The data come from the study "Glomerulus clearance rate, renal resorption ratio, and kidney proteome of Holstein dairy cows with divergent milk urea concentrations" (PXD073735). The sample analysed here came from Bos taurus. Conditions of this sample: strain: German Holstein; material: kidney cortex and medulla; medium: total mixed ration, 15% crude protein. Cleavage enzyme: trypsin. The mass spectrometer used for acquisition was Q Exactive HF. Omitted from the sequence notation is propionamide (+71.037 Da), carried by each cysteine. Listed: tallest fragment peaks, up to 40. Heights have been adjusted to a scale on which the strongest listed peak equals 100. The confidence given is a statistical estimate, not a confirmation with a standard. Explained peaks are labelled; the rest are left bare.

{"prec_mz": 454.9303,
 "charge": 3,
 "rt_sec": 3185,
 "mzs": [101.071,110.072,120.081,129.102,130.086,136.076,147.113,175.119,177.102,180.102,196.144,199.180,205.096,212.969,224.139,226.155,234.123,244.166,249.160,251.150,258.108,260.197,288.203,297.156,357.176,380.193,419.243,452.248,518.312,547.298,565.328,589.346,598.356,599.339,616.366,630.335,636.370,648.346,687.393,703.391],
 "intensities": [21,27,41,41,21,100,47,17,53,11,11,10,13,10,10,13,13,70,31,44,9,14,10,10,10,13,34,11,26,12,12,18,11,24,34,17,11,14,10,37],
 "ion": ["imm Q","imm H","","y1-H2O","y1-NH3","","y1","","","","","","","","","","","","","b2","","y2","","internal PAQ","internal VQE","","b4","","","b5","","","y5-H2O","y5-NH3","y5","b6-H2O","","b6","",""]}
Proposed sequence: LHPAQTVQEVLK (confidence 99%)
Modified residues: none; Mass error: +1.7 ppm; Explained intensity: 41%; Bond coverage: 7 of 11; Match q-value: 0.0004; From protein: N-fatty-acyl-amino acid synthase/hydrolase PM20D1 (PM20D1, Q2T9M7); Protein positions: 365-376; Species: Bos taurus; Precursor neutral mass: 1361.769 Da